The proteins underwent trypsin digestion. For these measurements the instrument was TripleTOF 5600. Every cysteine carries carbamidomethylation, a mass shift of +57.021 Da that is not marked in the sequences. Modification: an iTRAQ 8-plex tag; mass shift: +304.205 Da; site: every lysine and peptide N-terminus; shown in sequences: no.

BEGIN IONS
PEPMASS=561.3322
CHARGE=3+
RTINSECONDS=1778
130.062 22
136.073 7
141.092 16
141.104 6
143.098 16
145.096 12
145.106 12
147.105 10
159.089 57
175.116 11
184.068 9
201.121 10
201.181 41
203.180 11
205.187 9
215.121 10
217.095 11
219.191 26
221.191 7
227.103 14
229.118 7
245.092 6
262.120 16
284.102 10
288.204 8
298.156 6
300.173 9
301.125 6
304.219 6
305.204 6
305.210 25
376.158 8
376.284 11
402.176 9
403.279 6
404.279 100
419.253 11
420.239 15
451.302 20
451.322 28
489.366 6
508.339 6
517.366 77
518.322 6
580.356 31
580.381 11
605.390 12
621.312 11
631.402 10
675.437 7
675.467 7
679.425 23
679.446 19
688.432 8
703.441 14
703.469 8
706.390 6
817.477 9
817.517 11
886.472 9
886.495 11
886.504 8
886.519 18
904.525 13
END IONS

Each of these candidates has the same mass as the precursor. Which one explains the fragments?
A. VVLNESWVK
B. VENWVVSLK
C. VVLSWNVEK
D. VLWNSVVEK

Option: D; peptide: VLWNSVVEK.

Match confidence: 0.90
Assignments:
404.279	b1
517.366	b2
159.089	immonium W
580.356	y2
451.322	y1
305.210	tag ion
679.425	y3
703.441	b3
904.525	b5
376.284	a1
817.477	b4
886.504	b5-H2O
675.437	a3
489.366	a2